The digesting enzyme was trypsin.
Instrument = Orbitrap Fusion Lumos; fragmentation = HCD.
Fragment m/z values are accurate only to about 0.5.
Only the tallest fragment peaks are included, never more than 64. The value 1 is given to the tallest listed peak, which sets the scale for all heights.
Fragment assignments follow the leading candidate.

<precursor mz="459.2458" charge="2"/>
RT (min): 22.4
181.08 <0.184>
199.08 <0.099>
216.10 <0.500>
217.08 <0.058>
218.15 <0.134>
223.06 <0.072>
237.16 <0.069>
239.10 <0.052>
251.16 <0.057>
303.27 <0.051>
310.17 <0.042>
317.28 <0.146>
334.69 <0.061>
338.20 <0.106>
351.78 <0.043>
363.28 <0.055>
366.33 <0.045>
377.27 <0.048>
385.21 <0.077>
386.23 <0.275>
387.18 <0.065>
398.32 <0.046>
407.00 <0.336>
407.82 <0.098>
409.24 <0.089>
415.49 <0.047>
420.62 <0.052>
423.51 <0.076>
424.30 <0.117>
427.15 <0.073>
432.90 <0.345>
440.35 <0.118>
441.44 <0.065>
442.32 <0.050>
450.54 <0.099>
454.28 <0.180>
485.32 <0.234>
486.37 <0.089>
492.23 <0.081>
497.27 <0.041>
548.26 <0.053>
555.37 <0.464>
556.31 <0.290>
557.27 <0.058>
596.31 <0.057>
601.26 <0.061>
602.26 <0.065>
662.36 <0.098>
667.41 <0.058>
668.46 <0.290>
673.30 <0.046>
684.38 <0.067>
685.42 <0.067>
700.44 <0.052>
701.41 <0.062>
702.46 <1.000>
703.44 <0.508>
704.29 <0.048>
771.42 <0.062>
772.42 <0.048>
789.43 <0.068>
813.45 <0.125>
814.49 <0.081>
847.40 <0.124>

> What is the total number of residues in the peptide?
8 residues in total.

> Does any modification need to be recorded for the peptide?
No, there is none to report.

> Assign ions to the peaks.
218.15 → y2 +AK
317.28 → y3 +V
454.28 → y4 +H
555.37 → y5 +T
702.46 → y6 +F
216.10 → b2 +SQ
363.28 → b3 +F
601.26 → b5 +TH
700.44 → b6 +V
771.42 → b7 +A
386.23 → b7(2+)
684.38 → y6-18
685.42 → y6-17
813.45 → y7-17
407.00 → y7-18(2+)
199.08 → b2-17
450.54 → prec-18(2+)
703.44 → y6+i
814.49 → y7-17+i

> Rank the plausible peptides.
SQFTHVAK, probability 0.99

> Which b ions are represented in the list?
b2, b3, b5, b6 and b7.

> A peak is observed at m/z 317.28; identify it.
Identity of m/z 317.28: y3 - the last 3 residues (VAK), charge 1+.

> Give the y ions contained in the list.
y2, y3, y4, y5 and y6.

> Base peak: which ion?
m/z 702.46 is due to y6, that is, the last 6 residues (FTHVAK), charge 1+.